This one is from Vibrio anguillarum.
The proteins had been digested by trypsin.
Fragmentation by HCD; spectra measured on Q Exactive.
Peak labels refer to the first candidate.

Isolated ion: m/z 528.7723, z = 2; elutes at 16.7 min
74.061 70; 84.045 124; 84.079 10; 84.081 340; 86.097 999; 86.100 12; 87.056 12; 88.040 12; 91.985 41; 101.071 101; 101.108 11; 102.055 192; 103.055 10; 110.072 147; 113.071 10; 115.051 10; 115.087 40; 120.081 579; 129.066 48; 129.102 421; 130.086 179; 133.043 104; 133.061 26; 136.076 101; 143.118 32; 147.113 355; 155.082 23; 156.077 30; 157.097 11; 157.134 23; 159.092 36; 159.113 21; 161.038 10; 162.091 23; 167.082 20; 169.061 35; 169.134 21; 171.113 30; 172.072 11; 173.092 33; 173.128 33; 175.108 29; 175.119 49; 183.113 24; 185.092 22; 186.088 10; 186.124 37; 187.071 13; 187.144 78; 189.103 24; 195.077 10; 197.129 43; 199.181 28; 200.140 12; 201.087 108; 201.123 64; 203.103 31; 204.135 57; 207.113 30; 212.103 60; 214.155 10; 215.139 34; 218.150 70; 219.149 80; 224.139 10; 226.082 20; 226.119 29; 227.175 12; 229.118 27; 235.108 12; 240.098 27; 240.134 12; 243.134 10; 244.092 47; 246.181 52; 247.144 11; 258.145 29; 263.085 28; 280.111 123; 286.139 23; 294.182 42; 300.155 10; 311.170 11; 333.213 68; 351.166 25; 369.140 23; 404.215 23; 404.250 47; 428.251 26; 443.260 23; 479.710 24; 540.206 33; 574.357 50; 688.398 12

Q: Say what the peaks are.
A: 147.113 [y1 +K]; 246.181 [y2 +V]; 333.213 [y3 +S]; 404.250 [y4 +A]; 574.357 [y6 +GI]; 688.398 [y7 +N]; 169.061 [b2 +[Gln->pyro-Glu]-QG]; 240.098 [b3 +A]; 369.140 [b4 +E]; 540.206 [b6 +NG]; 129.102 [y1-H2O]; 130.086 [y1-NH3]; 84.045 [a1]; 212.103 [a3]; 240.134 [ASV-H2O internal]; 258.145 [ASV internal]; 84.081 [imm K-NH3]; 86.097 [imm L/I]; 87.056 [imm N]; 101.071 [imm Q]; 101.108 [imm K]; 102.055 [imm E]

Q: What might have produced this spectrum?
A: [Gln->pyro-Glu]-QGAENGIASVK
Estimated probability: 99%